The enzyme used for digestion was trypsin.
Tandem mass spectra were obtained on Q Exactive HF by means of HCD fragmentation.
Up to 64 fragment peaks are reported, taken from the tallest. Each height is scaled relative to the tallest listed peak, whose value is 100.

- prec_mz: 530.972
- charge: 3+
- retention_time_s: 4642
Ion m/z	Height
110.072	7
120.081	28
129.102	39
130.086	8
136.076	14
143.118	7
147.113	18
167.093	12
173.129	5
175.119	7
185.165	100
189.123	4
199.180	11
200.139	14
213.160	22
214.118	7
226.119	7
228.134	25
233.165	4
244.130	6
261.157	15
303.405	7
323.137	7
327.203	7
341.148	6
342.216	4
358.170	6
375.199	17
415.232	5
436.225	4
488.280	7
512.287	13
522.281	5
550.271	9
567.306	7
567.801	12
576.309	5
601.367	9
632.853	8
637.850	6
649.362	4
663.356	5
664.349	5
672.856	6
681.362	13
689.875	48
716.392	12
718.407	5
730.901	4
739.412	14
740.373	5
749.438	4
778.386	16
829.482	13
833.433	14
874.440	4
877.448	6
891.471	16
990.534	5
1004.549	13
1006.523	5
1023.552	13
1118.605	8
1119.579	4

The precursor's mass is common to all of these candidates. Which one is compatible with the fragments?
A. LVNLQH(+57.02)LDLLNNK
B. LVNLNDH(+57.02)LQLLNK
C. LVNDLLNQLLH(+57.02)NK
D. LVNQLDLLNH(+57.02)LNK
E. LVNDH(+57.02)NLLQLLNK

A
In terms of matched b and y ions, the counts are 16 for A, 8 for B, 7 for C, 9 for D and 7 for E.

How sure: 90%
Matched peaks: y1 (147.113), y2 (261.157), y3 (375.199), y4 (488.280), y5 (601.367), y6 (716.392), y7 (829.482), y8 (1023.552), y8(2+) (512.287), y9(2+) (576.309), y10(2+) (632.853), y11(2+) (689.875), y12(2+) (739.412), b2 (213.160), b3 (327.203), b8 (990.534), y1-H2O (129.102), y1-NH3 (130.086), y2-NH3 (244.130), y3-NH3 (358.170), y8-NH3 (1006.523), y9-H2O(2+) (567.306), y9-NH3(2+) (567.801), y11-NH3(2+) (681.362), y12-NH3(2+) (730.901), a2 (185.165), internal NL-CO (200.139), internal VN (214.118), internal NL (228.134), internal NLQH(+57.02) (550.271), imm H (110.072)